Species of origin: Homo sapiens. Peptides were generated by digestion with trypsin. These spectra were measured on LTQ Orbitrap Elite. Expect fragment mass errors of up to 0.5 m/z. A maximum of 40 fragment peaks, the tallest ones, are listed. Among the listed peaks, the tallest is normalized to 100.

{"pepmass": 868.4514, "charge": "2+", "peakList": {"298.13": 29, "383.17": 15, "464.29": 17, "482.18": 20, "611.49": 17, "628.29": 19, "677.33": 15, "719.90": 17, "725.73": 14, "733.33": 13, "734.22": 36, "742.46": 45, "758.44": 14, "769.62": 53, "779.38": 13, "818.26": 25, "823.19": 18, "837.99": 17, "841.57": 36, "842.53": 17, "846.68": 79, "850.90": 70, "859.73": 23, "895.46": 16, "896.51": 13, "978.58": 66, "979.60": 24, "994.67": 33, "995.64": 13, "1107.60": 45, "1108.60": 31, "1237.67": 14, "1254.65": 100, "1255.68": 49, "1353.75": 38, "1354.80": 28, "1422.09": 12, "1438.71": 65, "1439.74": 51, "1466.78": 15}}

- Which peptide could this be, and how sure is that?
  TPALVFEHVNNTDFK[+4.0251] (very strong, 99%)

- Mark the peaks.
  * 1254.65 = y10
* 978.58 = y8
* 1438.71 = b13
* 769.62 = y13++
* 1439.74 = b13 M+1
* 1255.68 = y10 M+1
* 742.46 = y6
* 1107.60 = y9
* 1353.75 = y11
* 734.22 = y12++
* 841.57 = y7
* 994.67 = b9
* 298.13 = y2
* 1354.80 = y11 M+1
* 818.26 = y14++
* 979.60 = y8 M+1
* 859.73 = p-H2O++
* 628.29 = y5
* 842.53 = y7 M+1
* 719.90 = b13++
* 464.29 = b5-H2O
* 611.49 = b6-H2O
* 895.46 = b8
* 383.17 = b4
* 1466.78 = y12
* 677.33 = y11++
* 758.44 = b7
* 1237.67 = y10-NH3
* 995.64 = b9 M+1

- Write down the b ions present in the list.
  b4, b7, b8, b9 and b13.

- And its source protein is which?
  Casein kinase II subunit alpha (CSNK2A1, P68400), residues 108 to 122; it is shared, with other genes numbering 1.